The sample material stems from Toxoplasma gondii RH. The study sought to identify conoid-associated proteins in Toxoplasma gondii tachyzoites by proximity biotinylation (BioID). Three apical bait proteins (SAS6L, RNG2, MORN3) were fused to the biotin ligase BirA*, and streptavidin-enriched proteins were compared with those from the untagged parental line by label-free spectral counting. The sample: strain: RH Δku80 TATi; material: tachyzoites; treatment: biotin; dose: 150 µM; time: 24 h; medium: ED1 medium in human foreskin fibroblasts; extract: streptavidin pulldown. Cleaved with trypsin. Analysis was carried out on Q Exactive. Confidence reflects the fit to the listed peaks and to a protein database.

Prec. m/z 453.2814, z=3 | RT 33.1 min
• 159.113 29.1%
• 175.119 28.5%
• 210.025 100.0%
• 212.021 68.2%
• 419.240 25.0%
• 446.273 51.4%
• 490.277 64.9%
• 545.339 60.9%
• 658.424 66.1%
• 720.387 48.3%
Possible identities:
#1 HAPIAPLLVTGLR, probability 99%
Modified residues: none | Calculated monoisotopic mass: 1356.8242 Da | Precursor mass error: -1.3 ppm | Matched intensity: 55% | Cleavages seen: 6 of 12 | Species: Toxoplasma gondii | Measured neutral mass: 1356.822 Da
Annotation:
175.12: y1+
419.24: b4+
446.27: y4+
490.28: b5+
545.34: y5+
658.42: y6+